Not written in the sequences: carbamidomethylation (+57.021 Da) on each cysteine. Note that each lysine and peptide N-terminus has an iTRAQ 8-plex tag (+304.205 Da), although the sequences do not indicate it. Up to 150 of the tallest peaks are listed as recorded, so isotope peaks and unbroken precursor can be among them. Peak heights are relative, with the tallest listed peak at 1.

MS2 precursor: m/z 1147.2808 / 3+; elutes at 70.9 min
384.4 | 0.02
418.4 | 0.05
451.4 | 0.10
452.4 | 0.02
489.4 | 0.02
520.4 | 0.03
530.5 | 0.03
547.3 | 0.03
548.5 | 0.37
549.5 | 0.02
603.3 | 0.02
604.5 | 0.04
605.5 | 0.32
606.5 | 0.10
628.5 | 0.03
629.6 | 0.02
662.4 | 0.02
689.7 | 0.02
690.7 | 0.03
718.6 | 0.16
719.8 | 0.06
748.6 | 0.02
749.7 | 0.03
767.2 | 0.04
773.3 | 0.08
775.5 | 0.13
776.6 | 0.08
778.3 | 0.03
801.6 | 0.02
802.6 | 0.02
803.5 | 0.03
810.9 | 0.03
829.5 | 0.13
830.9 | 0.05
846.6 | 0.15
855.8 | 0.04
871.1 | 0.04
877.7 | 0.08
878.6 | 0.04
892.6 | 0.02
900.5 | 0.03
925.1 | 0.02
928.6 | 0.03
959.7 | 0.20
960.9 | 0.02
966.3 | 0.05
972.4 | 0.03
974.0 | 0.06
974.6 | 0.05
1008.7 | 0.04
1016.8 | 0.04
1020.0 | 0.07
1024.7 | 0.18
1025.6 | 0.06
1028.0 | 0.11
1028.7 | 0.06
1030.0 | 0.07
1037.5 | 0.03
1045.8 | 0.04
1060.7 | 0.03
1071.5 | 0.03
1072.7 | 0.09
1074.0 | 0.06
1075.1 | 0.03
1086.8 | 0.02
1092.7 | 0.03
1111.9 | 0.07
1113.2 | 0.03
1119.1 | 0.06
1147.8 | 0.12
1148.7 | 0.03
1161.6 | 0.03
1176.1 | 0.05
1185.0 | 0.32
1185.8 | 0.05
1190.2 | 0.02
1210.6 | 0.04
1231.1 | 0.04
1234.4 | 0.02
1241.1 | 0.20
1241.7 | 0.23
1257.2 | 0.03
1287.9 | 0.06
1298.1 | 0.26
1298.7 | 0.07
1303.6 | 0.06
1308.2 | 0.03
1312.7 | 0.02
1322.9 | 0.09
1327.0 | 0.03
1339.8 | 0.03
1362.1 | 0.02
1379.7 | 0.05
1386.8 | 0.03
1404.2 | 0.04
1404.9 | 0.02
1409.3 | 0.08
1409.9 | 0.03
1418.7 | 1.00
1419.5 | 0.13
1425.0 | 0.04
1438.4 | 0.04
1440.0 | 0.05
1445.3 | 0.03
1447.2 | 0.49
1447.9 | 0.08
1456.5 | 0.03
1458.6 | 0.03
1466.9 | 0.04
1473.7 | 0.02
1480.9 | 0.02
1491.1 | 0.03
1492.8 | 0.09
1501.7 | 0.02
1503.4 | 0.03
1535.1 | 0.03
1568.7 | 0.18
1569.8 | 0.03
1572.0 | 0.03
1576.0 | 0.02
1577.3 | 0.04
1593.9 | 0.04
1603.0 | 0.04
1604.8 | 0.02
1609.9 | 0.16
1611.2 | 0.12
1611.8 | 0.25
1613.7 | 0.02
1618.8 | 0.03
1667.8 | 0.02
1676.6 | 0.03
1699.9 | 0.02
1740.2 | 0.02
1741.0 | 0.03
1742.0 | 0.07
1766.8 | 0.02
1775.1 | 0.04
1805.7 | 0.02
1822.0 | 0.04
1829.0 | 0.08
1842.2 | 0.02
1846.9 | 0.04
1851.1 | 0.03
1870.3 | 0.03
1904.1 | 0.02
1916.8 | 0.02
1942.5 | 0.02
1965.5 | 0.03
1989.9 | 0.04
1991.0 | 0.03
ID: LGLCEFPDNDQFSNLEALLIQIGPK, probability 0.99
Modifications: only the fixed ones
Molecular formula: C141[13C]14H247N37[15N]2O46S
Mass error: -3.3 ppm
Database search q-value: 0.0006
Protein match: DNA mismatch repair protein Msh2 (Msh2, P54275)
Position in protein: 173-197
Neutral mass: 3438.821 Da
Matched peaks:
418.4: b1
451.4: y1
452.4: y1 M+1
548.5: y2
549.5: y2 M+1
605.5: y3
606.5: y3 M+1
718.6: y4
748.6: b4
829.5: y5-NH3
846.6: y5
877.7: b5
878.6: b5 M+1
959.7: y6
960.9: y6 M+1
1024.7: b6
1025.6: b6 M+1
1028.0: b15²⁺
1045.8: y16²⁺
1072.7: y7
1185.0: b18²⁺
1241.1: b19²⁺
1298.1: b20²⁺
1418.7: b22²⁺
1593.9: b11

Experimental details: Taxon: Rattus rattus. Experimental condition: material: INS-1E insulinoma cells; strain: INS-1E. The enzyme used for digestion was trypsin. How were the spectra acquired? On LTQ Orbitrap Velos, using CID. Expect fragment mass errors of up to 0.5 m/z.